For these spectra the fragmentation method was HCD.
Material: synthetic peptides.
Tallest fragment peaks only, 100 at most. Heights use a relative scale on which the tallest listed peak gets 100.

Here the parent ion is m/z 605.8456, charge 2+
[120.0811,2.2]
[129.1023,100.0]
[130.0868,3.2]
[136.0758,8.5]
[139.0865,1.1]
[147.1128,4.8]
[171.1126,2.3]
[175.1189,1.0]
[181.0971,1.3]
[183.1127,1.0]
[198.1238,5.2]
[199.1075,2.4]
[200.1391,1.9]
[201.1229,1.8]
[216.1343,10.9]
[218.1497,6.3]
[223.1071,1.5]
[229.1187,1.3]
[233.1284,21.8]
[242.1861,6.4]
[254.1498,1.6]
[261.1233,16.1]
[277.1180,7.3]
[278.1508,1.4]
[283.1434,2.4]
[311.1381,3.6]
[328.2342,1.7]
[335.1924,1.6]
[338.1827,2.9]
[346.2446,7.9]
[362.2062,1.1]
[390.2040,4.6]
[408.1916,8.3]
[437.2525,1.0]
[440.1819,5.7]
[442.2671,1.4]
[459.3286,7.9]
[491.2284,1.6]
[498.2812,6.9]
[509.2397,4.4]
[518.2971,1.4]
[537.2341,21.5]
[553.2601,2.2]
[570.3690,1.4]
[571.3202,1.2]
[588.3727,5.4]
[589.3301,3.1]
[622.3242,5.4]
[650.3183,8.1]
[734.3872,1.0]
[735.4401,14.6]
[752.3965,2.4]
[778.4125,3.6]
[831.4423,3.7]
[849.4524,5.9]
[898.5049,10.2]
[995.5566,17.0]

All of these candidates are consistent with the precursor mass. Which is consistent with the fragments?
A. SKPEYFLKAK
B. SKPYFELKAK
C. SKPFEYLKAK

Selected: B, SKPYFELKAK.

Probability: 99%
Fragment ions: {"Imm-F": 120.0811, "y_1-H2O": 129.1023, "y_1-NH3": 130.0868, "Imm-Y": 136.0758, "y_1": 147.1128, "b_2-H2O": 198.1238, "b_2-NH3": 199.1075, "y_2-H2O": 200.1391, "y_2-NH3": 201.1229, "b_2": 216.1343, "y_2": 218.1497, "y_3-H2O": 328.2342, "y_3": 346.2446, "internal FEL": 390.2040, "internal PYF": 408.1916, "internal YFE": 440.1819, "internal ELKA": 442.2671, "y_4": 459.3286, "y_8 2+": 498.2812, "internal FELK": 518.2971, "internal PYFE": 537.2341, "y_5": 588.3727, "internal PYFEL": 650.3183, "y_6": 735.4401, "internal PYFELK": 778.4125, "y_7": 898.5049, "y_8": 995.5566}